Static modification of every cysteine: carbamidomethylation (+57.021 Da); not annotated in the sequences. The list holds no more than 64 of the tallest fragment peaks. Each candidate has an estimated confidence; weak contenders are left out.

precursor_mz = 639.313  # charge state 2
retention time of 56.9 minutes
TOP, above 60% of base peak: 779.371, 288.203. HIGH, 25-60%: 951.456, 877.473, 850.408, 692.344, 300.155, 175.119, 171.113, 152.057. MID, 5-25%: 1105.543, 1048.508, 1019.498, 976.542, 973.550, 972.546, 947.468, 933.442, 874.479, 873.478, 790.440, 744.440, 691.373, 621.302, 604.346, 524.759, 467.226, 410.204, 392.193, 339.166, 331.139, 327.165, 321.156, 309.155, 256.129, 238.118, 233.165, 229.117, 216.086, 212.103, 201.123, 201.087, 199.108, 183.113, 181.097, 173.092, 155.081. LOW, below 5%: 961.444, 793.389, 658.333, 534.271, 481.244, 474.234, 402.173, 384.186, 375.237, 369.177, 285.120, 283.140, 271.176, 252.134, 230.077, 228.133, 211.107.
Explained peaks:
m/z 155.08: b2-H2O
m/z 173.09: b2
m/z 175.12: y1
m/z 181.10: int(PT-H2O)
m/z 199.11: int(PT)
m/z 201.12: int(DI-CO)
m/z 212.10: b3-H2O
m/z 229.12: int(DI)
m/z 238.12: int(TGP-H2O)
m/z 256.13: int(TGP)
m/z 271.18: y2-NH3
m/z 288.20: y2
m/z 309.16: b4-H2O
m/z 327.17: b4
m/z 410.20: b5-H2O
m/z 467.23: y9-H2O^2
m/z 481.24: b6-H2O
m/z 524.76: y10^2
m/z 534.27: y4
m/z 621.30: y5
m/z 692.34: y6
m/z 779.37: y7
m/z 850.41: y8
m/z 933.44: y9-H2O
m/z 951.46: y9
m/z 1048.51: y10
Candidates, best first: {"ATGPTASASMDIR": "99%"}
Formula: C51H88N16O20S
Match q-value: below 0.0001
Source protein: Xanthine dehydrogenase family protein, large subunit (SPOA0414, Q5LKG7)
Observed mass: 1276.611 Da
Likely interfering peptide: VAEVSVSTQVTR (2+, m/z 638.35): b2 171.11, b3 300.16, y3 375.24, y5 604.35, y6 691.37, y7 790.44, y8 877.47, y9 976.54

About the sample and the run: The study covers Alteromonas macleodii and Ruegeria pomeroyi DSS-3. Sample details: strain: DSS-3; material: cells; medium: glucose + acetate. Enzyme: trypsin. Instrument = Orbitrap Fusion.